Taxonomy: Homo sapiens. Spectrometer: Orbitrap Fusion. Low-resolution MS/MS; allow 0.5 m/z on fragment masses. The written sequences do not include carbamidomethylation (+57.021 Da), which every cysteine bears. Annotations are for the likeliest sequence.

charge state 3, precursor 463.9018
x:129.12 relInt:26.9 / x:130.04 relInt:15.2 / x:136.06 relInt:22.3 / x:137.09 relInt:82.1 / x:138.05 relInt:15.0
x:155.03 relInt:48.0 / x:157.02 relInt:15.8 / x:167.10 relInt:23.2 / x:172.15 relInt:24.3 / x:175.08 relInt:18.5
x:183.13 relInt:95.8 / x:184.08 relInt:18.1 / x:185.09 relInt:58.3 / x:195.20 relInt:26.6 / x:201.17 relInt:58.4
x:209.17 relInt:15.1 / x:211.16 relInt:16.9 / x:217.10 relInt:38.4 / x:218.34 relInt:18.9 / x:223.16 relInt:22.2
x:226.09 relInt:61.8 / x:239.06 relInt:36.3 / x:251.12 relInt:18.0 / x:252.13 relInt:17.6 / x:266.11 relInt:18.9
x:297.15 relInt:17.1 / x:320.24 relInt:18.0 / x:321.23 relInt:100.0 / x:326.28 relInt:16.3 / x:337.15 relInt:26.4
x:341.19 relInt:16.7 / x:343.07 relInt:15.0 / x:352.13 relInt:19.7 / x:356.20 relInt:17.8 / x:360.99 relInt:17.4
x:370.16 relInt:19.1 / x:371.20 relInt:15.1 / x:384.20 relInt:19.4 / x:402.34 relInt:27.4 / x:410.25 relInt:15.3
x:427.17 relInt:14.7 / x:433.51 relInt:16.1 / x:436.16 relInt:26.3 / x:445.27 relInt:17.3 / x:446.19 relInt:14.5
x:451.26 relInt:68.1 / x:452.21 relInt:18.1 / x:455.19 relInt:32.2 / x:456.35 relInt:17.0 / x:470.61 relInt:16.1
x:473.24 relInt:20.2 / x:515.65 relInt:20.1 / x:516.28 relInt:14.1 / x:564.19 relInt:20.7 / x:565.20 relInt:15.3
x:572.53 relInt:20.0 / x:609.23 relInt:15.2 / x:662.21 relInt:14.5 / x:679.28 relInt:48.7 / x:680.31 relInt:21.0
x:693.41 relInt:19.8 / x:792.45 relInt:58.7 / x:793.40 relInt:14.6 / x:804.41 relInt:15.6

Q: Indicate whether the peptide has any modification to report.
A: Yes, record a heavy SILAC label on K10 and a heavy SILAC label on R11.

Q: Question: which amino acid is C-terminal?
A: Arginine (R)

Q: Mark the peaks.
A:
y1 185.09
y2 321.23
y3 436.16
y5 679.28
y6 792.45
y8^2+ 515.65
b6^2+ 356.20
y1-H2O 167.10
a2 201.17
y5 iso1 680.31
y6 iso1 793.40

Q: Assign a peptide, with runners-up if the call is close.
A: EVMTHINEDK(+8)R(+10), probability 0.99

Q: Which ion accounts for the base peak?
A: The peak at m/z 321.23 comes from y2, that is, the last 2 residues (KR), charge 1+.

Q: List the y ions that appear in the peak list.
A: y1, y2, y3, y5, y6 and y8.